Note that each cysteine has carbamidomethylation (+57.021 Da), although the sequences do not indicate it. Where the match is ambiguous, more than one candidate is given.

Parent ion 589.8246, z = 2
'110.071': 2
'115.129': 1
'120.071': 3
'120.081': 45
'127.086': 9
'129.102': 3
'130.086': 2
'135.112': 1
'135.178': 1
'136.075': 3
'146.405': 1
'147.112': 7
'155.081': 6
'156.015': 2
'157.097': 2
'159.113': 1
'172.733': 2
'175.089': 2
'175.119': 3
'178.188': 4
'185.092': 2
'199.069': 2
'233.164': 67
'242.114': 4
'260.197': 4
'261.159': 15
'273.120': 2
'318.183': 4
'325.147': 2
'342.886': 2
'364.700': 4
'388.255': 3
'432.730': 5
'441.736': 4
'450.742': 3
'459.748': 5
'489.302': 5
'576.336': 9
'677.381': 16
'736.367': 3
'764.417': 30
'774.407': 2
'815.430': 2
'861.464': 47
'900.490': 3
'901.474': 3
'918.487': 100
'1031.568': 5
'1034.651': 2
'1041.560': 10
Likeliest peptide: FLGPSTSTQIK [very strong, 99%]
Modifications: none
Chemical formula: C53H87N13O17
Calculated mass: 1177.6343 Da
Explained intensity: 85%
Cleavages seen: 10 of 10
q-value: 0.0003
Neutral mass: 1177.635 Da
Ions assigned: 147.112 is y1, 260.197 is y2, 388.255 is y3, 489.302 is y4, 576.336 is y5, 677.381 is y6, 764.417 is y7, 861.464 is y8, 918.487 is y9, 459.748 is y9++, 1031.568 is y10, 261.159 is b2, 318.183 is b3, 129.102 is y1-H2O, 130.086 is y1-NH3, 450.742 is y9-H2O++, 233.164 is a2, 127.086 is internal GP-CO, 155.081 is internal GP, 157.097 is internal PS-CO, 185.092 is internal PS, 242.114 is internal GPS, 120.081 is immonium F

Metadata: enzyme=trypsin. Analysis was carried out on Orbitrap Fusion Lumos.